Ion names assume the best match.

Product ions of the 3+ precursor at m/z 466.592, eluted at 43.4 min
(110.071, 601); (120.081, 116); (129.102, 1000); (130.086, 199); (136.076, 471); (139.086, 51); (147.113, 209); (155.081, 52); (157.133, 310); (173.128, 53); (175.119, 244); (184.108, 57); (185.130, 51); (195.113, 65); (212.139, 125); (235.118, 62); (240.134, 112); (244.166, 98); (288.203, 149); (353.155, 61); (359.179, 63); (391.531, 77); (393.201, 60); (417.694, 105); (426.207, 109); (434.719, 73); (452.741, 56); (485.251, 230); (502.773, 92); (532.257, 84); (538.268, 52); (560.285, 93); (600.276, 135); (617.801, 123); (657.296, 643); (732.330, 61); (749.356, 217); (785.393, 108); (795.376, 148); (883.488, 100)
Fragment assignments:
* 147.113 = y1
* 883.488 = y8
* 129.102 = y1-18
* 130.086 = y1-17
* 240.134 = b2-18
Candidates:
  KEEKPEVQSPVK (confidence 60%)
  another sequence or form (confidence 40%)
Measured neutral mass: 1396.754 Da

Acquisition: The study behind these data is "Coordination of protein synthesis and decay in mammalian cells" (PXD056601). Source species: Mus musculus. The proteins had been digested by trypsin. Measured on Orbitrap Exploris 480 (HCD).